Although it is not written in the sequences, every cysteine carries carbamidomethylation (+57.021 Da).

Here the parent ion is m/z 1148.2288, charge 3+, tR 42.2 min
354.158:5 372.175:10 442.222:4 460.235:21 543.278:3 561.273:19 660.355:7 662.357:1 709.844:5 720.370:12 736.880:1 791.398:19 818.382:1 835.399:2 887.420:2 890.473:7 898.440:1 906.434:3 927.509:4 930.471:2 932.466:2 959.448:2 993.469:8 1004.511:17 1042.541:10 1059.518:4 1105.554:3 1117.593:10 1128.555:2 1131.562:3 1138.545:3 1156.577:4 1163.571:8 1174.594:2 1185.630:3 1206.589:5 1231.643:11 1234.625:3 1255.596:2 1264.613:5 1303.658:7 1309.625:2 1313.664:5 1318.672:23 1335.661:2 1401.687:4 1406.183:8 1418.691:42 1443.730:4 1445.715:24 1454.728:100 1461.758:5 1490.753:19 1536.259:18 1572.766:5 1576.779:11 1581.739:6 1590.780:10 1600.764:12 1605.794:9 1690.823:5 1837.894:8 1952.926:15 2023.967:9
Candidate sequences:
1) EIEYPGQVLRFEDNFDATSNLNVMVTPTDK (prob. 0.99)
Elemental formula: C151H232N38O52S; Calculated monoisotopic mass: 3441.6399 Da; Error: +7.2 ppm; Explained intensity: 67%; Cleavages seen: 20 of 29; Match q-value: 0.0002; Protein's organism: Arabidopsis thaliana; Precursor neutral mass: 3441.665 Da; Stretches of unproven order: E1-I2, G6-Q7, V8-R10, F11-E12, V25-T26, P27-K30
Explained peaks:
1454.73 → y26++
1445.72 → y26-H2O++
1318.67 → y12+
460.24 → y4+
1490.75 → y14+
791.40 → y7+
1536.26 → y27++
1004.51 → y9+
1952.93 → b16+
1600.76 → y28++
1231.64 → y11+
1576.78 → b13+
372.18 → b3+
1117.59 → y10+
1605.79 → y15+
2023.97 → b17+
1406.18 → y25++
1837.89 → b15+
660.36 → y6+
890.47 → y8+
1690.82 → b14+
1461.76 → b12+
1313.66 → y23++
1443.73 → b12-H2O+
1401.69 → y13-H2O+
442.22 → y4-H2O+
1185.63 → b10+
543.28 → y5-H2O+
1255.60 → y22-NH3++
736.88 → y14-H2O++
898.44 → b8-H2O+

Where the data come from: Organism: Arabidopsis thaliana. Experimental condition: strain: Col-0; time: 2.5 weeks growth; medium: soil, 16 hour photoperiod. Digestion enzyme: trypsin. These spectra were measured on Q Exactive.